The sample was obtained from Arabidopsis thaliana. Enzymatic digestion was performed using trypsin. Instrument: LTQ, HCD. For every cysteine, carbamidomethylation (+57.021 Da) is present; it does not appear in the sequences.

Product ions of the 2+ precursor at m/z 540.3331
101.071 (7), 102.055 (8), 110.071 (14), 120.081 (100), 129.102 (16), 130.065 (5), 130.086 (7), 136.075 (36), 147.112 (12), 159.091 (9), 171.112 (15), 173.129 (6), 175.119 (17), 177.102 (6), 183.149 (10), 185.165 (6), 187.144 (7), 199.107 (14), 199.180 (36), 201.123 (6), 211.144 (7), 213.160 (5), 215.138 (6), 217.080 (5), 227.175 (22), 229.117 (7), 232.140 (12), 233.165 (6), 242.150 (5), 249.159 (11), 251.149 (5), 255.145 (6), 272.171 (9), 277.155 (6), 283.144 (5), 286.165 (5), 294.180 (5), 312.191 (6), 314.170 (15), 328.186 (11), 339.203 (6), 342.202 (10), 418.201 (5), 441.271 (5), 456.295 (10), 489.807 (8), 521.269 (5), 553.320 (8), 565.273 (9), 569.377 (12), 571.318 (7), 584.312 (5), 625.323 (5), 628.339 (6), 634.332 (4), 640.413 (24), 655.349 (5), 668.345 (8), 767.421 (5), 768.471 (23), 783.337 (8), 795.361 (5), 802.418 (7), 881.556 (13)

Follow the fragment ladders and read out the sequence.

Precursor neutral mass is 1078.652 Da (m/z 540.3331, charge state 2+).

Stepping through the y ions from the C-terminus, beginning from water plus a proton (19.018):
y1 175.119: +156.101 = R
y2 272.171: +97.052 = P
y4 456.295: +184.124 = possibly A + L/I
y5 569.377: +113.082 = L/I
y6 640.413: +71.036 = A
y7 768.471: +128.058 = Q
y8 881.556: +113.085 = L/I
Between the last y ion and the whole peptide (MH+): 198.10 = possibly P + T

Stepping through the b ions from the N-terminus, beginning from a proton (1.007):
b2 199.107: +198.100 = possibly P + T
b3 312.191: +113.084 = L/I

What the steps support is {198.100}LQAL{184.124}PR; they leave the rest open. Mass does not tell L from I, so L stands for either.

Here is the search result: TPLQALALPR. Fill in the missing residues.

The gap of 198.100 is TP, calculated 198.100.
The gap of 184.124 is AL, calculated 184.121.
Calculated mass 1078.650 Da; observed 1078.652 Da.

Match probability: 99%
Peaks accounted for:
y1 +R 175.119
y2 +P 272.171
y4 +AL 456.295
y5 +L 569.377
y6 +A 640.413
y7 +Q 768.471
y8 +L 881.556
y9^2+ +P 489.807
b2 +TP 199.107
b3 +L 312.191
y2-NH3 255.145
b3-H2O 294.180
a2 171.112
internal PLQ 339.203
imm Q 101.071